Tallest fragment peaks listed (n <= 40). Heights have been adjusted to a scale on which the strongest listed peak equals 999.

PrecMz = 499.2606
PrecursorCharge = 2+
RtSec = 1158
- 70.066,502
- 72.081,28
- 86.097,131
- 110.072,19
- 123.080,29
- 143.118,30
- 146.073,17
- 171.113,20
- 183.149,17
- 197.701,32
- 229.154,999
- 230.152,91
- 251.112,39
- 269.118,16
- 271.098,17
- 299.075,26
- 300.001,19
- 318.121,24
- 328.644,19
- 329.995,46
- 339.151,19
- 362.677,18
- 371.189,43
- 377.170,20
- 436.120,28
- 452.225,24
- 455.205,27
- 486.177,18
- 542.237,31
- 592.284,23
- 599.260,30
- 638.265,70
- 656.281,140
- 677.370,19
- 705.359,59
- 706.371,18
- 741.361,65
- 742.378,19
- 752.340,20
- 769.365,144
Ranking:
* AVM[Oxidation]HSNIPL	0.98
Modified residues: oxidation on M3; Calculated mass: 996.5063 Da; Precursor mass error: +0.4 ppm; Share of listed intensity explained: 76%; Backbone bonds with an ion: 5 of 8; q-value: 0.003; Measured neutral mass: 996.507 Da; Cleavage: one end was not made by the enzyme; Order not fixed by the main ion series: A1-V2, M3-H4, P8-L9
Peak annotations: 70.066 (immonium P); 72.081 (immonium V); 86.097 (immonium L/I); 110.072 (immonium H); 143.118 (a2); 171.113 (b2); 229.154 (y2); 328.644 (b6^2); 452.225 (internal-HSNI); 455.205 (b4); 486.177 (internal-M[Oxidation]HSN); 542.237 (b5); 592.284 (b6-CH4SO); 638.265 (b6-H2O); 656.281 (b6); 752.340 (b7-NH3); 769.365 (b7)

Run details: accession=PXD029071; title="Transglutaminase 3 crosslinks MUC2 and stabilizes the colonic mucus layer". Origin (species): Mus musculus. Digestion was done with trypsin. Instrument: Q Exactive HF.